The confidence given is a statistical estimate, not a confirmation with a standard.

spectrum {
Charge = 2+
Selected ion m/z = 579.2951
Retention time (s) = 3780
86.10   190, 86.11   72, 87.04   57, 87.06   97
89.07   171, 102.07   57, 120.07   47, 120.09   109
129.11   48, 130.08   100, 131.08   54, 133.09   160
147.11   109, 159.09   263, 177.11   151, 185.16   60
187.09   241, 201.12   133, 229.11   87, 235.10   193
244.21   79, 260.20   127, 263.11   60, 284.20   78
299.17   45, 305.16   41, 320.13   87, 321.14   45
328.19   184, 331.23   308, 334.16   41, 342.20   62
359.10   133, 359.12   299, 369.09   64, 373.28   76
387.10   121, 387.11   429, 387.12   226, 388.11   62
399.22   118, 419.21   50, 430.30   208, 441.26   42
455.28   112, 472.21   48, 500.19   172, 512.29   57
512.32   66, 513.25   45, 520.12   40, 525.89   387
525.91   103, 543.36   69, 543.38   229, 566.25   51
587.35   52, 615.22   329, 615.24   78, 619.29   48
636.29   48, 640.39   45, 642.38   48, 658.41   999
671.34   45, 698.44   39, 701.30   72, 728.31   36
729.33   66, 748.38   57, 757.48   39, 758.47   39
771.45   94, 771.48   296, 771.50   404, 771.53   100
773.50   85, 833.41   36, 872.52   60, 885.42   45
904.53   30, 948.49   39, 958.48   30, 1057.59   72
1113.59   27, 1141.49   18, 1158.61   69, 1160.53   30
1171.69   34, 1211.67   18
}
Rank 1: C[Pyro-carbamidomethyl]GWLDLVALK
Estimated probability: 0.70
Other contenders: none found
Precursor neutral mass: 1156.576 Da
What each peak is: y1 (147.11), y2 (260.20), y3 (331.23), y4 (430.30), y5 (543.38), y6 (658.41), y7 (771.50), b3 (387.11), b4 (500.19), b5 (615.22), b6 (728.31), y6-H2O (640.39), a3 (359.12), int(DLV) (328.19), int(LDL) (342.20), int(DLVA) (399.22), immonium W (159.09)

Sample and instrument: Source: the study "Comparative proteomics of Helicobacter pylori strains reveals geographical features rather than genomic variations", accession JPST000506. Proteins were proteolysed with trypsin.